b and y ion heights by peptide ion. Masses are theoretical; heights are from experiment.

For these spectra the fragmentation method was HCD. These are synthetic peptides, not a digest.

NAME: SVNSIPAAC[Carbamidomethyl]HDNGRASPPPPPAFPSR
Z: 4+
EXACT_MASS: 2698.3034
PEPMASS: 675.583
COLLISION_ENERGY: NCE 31
Peak,M/Z,height (%),Annotation
1,175.119,5,y1
2,187.108,27,b2
3,301.151,8,b3
4,337.685,2,y6^2
5,359.204,2,y3
6,386.211,6,y7^2
7,388.183,9,b4
8,434.737,6,y8^2
9,483.264,13,y9^2
10,501.267,2,b5
11,506.272,3,y4
12,531.790,22,y10^2
13,575.306,3,y11^2
14,577.309,2,y5
15,598.320,2,b6
16,653.980,2,y18^3
17,674.362,30,y6
18,675.990,16,b20^3
19,677.659,3,y19^3
20,701.338,4,y20^3
21,733.689,100,y21^3
22,771.415,29,y7
23,774.408,7,y15^2
24,800.394,2,y23^3
25,819.376,4,b16^2
26,831.921,4,y16^2
27,838.408,8,y24^3
28,842.405,2,b25^3
29,868.468,11,y8
30,900.450,7,y17^2
31,965.520,6,y9
32,980.466,7,y18^2
33,1015.984,5,y19^2
34,1051.503,5,y20^2
35,1062.573,3,y10
36,1100.029,29,y21^2

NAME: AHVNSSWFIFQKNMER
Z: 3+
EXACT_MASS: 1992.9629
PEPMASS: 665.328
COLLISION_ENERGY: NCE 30
Peak,M/Z,height (%),Annotation
1,175.119,12,y1
2,209.103,100,b2
3,308.172,22,b3
4,339.174,3,y5^2
5,391.683,3,b7^2
6,403.203,2,y6^2
7,422.215,2,b4
8,435.202,5,y3
9,465.217,2,b8^2
10,476.737,12,y7^2
11,533.279,3,y8^2
12,549.245,20,y4
13,596.279,6,b6
14,606.813,10,y9^2
15,659.322,6,b11^2
16,677.340,34,y5
17,699.853,6,y10^2
18,743.369,13,y11^2
19,782.358,14,b7
20,786.885,16,y12^2
21,805.398,28,y6
22,843.906,49,y13^2
23,893.441,70,y14^2
24,929.426,23,b8
25,952.467,58,y7
26,1042.510,9,b9
27,1065.551,23,y8
28,1189.579,2,b10
29,1212.619,14,y9
30,1398.699,2,y10

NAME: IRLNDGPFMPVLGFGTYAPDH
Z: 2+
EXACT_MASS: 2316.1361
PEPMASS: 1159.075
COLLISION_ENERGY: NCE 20
Peak,M/Z,height (%),Annotation
1,156.077,18,y1
2,368.156,83,y3
3,439.194,24,y4
4,602.257,6,y5
5,612.346,100,b5
6,760.326,15,y7
7,913.489,7,b8
8,964.416,16,y9
9,975.501,13,b18^2
10,1044.530,39,b9
11,1077.500,13,y10
12,1081.541,12,b20^2
13,1102.533,7,y20^2
14,1141.582,38,b10
15,1240.651,9,b11
16,1273.621,32,y12
17,1353.735,10,b12
18,1404.662,5,y13
19,1557.825,8,b14
20,1705.804,47,y16
21,1949.994,33,b18

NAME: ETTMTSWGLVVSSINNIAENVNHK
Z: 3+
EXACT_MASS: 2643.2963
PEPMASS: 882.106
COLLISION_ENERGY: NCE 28
Peak,M/Z,height (%),Annotation
1,147.113,9,y1
2,231.098,25,b2
3,284.172,6,y2
4,332.145,47,b3
5,398.215,18,y3
6,463.186,9,b4
7,497.283,9,y4
8,564.233,9,b5
9,611.326,17,y5
10,676.849,8,y12^2
11,720.365,30,y13^2
12,740.369,22,y6
13,769.900,39,y14^2
14,811.406,59,y7
15,875.976,17,y16^2
16,904.487,100,y17^2
17,924.490,14,y8
18,997.526,50,y18^2
19,1038.533,22,y9
20,1041.042,54,y19^2
21,1091.566,54,y20^2
22,1152.576,34,y10
23,1207.610,14,y22^2
24,1352.692,22,y12
25,1439.724,26,y13
26,1538.792,12,y14

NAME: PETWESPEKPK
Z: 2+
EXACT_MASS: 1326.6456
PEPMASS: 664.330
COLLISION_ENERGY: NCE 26
Peak,M/Z,height (%),Annotation
1,147.113,2,y1
2,227.103,70,b2
3,244.166,79,y2
4,328.150,49,b3
5,372.261,18,y3
6,500.759,2,y8^2
7,501.303,2,y4
8,514.230,12,b4
9,551.282,44,y9^2
10,591.277,4,b10^2
11,598.356,40,y5
12,615.804,18,y10^2
13,643.272,27,b5
14,685.388,65,y6
15,730.304,22,b6
16,814.430,49,y7
17,956.400,15,b8
18,1000.510,46,y8
19,1084.495,42,b9
20,1101.557,100,y9
21,1230.600,14,y10

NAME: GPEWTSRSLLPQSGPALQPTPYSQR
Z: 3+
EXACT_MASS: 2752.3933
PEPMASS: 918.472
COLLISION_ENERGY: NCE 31
Peak,M/Z,height (%),Annotation
1,155.081,12,b2
2,175.119,13,y1
3,284.124,8,b3
4,303.178,2,y2
5,325.666,3,y5^2
6,376.190,1,y6^2
7,390.210,6,y3
8,424.717,3,y7^2
9,553.273,2,y4
10,564.296,2,b10^2
11,612.822,1,b11^2
12,629.333,3,y11^2
13,650.326,25,y5
14,676.852,2,b12^2
15,720.367,2,b13^2
16,748.878,3,b14^2
17,751.373,6,y6
18,797.405,3,b15^2
19,813.915,9,y15^2
20,832.923,3,b16^2
21,848.426,100,y7
22,889.465,3,b17^2
23,901.416,4,b8
24,976.485,26,y8
25,1014.500,12,b9
26,1089.569,11,y9
27,1127.584,51,b10
28,1142.606,2,y21^2
29,1160.606,3,y10
30,1224.637,4,b11
31,1257.659,10,y11
32,1314.680,8,y12
33,1352.696,5,b12
34,1401.712,7,y13
35,1439.728,4,b13
36,1496.749,6,b14
37,1626.823,3,y15